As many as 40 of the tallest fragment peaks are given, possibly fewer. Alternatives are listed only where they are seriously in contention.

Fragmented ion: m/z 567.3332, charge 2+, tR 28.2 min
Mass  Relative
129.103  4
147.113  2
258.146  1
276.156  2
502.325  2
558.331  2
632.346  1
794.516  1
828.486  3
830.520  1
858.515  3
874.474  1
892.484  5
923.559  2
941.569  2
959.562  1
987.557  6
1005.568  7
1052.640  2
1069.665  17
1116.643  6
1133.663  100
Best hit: KIM[Oxidation]KDILEK (prob. 0.99)
Modified residues: oxidation on M3
Monoisotopic mass: 1132.6526 Da
Explained intensity: 85%
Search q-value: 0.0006
Assigned peaks: {"y1-H2O+": 129.103, "y1+": 147.113, "y2-H2O+": 258.146, "y2+": 276.156, "y4+": 502.325, "p-H2O++": 558.331, "b5+": 632.346, "b7-CH4SO+": 794.516, "y7-CH4SO+": 828.486, "a7+": 830.520, "b7+": 858.515, "y7-H2O+": 874.474, "y7+": 892.484, "b8-CH4SO+": 923.559, "y8-CH4SO+": 941.569, "a8+": 959.562, "b8+": 987.557, "y8+": 1005.568, "p+": 1133.663}

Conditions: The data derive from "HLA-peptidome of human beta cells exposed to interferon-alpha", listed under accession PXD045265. Source species: Homo sapiens. The sample: strain: ECN90 beta-cell line; material: pancreatic beta cells; treatment: interferon-alpha; fraction: odd HPLC fractions pool. Was there a digestion step? No, the peptides were measured without protease treatment. Data acquired on Q Exactive HF.